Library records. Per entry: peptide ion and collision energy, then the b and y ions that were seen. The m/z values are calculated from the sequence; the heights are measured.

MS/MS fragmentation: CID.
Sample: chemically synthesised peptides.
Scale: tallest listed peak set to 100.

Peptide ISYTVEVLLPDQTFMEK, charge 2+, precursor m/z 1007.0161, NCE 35
#1 407.196 / 0.9 <y3+>
#2 465.234 / 0.4 <b4+>
#3 498.229 / 0.6 <y8++>
#4 554.264 / 3.5 <y4+>
#5 564.303 / 0.9 <b5+>
#6 611.313 / 1.2 <y10++>
#7 655.312 / 7.9 <y5+>
#8 693.345 / 2.8 <b6+>
#9 725.368 / 0.5 <y12++>
#10 783.371 / 2.4 <y6+>
#11 792.414 / 7.6 <b7+>
#12 825.426 / 1.7 <y14++>
#13 898.398 / 2.3 <y7+>
#14 905.498 / 18.8 <b8+>
#15 950.474 / 4.1 <y16++>
#16 995.450 / 100.0 <y8+>
#17 1018.582 / 5.7 <b9+>
#18 1108.534 / 47.1 <y9+>
#19 1115.635 / 0.8 <b10+>
#20 1221.618 / 25.7 <y10+>
#21 1230.662 / 0.7 <b11+>
#22 1320.687 / 6.6 <y11+>
#23 1358.720 / 7.9 <b12+>
#24 1449.729 / 8.1 <y12+>
#25 1459.768 / 1.1 <b13+>
#26 1548.798 / 1.8 <y13+>
#27 1606.836 / 1.1 <b14+>
#28 1649.845 / 0.6 <y14+>
#29 1737.877 / 1.3 <b15+>
#30 1812.909 / 0.4 <y15+>
#31 1866.919 / 1.5 <b16+>

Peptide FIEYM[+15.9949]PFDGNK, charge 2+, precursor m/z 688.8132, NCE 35
#1 261.156 / 21.0 <y2+>
#2 261.160 / 21.0 <b2+>
#3 318.177 / 9.1 <y3+>
#4 339.166 / 0.1 <y6++>
#5 390.202 / 17.8 <b3+>
#6 412.684 / 2.0 <y7++>
#7 433.204 / 10.3 <y4+>
#8 494.216 / 1.0 <y8++>
#9 553.266 / 12.3 <b4+>
#10 558.737 / 14.3 <y9++>
#11 580.273 / 1.9 <y5+>
#12 615.279 / 6.6 <y10++>
#13 677.325 / 100.0 <y6+>
#14 700.301 / 19.1 <b5+>
#15 797.354 / 0.6 <b6+>
#16 824.361 / 35.5 <y7+>
#17 944.422 / 8.2 <b7+>
#18 987.424 / 55.3 <y8+>
#19 1059.449 / 11.3 <b8+>
#20 1116.467 / 78.5 <y9+>
#21 1116.471 / 78.5 <b9+>
#22 1229.551 / 0.6 <y10+>
#23 1230.514 / 3.4 <b10+>

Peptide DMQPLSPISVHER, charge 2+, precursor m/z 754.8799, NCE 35
#1 247.075 / 4.6 <b2+>
#2 304.162 / 3.7 <y2+>
#3 375.133 / 15.5 <b3+>
#4 419.233 / 2.8 <y7++>
#5 441.220 / 9.8 <y3+>
#6 462.749 / 7.6 <y8++>
#7 472.186 / 3.5 <b4+>
#8 519.291 / 1.9 <y9++>
#9 540.289 / 3.1 <y4+>
#10 567.817 / 77.7 <y10++>
#11 585.270 / 7.3 <b5+>
#12 603.303 / 1.6 <b11++>
#13 627.321 / 13.3 <y5+>
#14 631.846 / 2.8 <y11++>
#15 672.302 / 14.4 <b6+>
#16 697.366 / 22.3 <y12++>
#17 740.405 / 4.5 <y6+>
#18 769.355 / 1.8 <b7+>
#19 837.458 / 66.1 <y7+>
#20 882.439 / 3.6 <b8+>
#21 924.490 / 38.2 <y8+>
#22 969.471 / 1.7 <b9+>
#23 1037.574 / 5.7 <y9+>
#24 1068.539 / 5.0 <b10+>
#25 1134.627 / 100.0 <y10+>
#26 1205.598 / 4.1 <b11+>
#27 1262.685 / 1.5 <y11+>
#28 1334.641 / 3.2 <b12+>

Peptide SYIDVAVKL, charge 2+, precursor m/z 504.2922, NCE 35
#1 215.655 / 0.3 <y4++>
#2 251.103 / 39.5 <b2+>
#3 260.197 / 25.0 <y2+>
#4 265.189 / 0.2 <y5++>
#5 359.265 / 8.6 <y3+>
#6 364.187 / 14.2 <b3+>
#7 379.245 / 5.3 <y7++>
#8 430.302 / 19.4 <y4+>
#9 438.745 / 100.0 <b8++>
#10 460.776 / 7.6 <y8++>
#11 479.214 / 7.2 <b4+>
#12 529.371 / 7.5 <y5+>
#13 578.282 / 12.5 <b5+>
#14 644.398 / 39.0 <y6+>
#15 649.319 / 10.4 <b6+>
#16 748.388 / 53.5 <b7+>
#17 757.482 / 90.1 <y7+>
#18 876.483 / 38.4 <b8+>
#19 920.545 / 0.6 <y8+>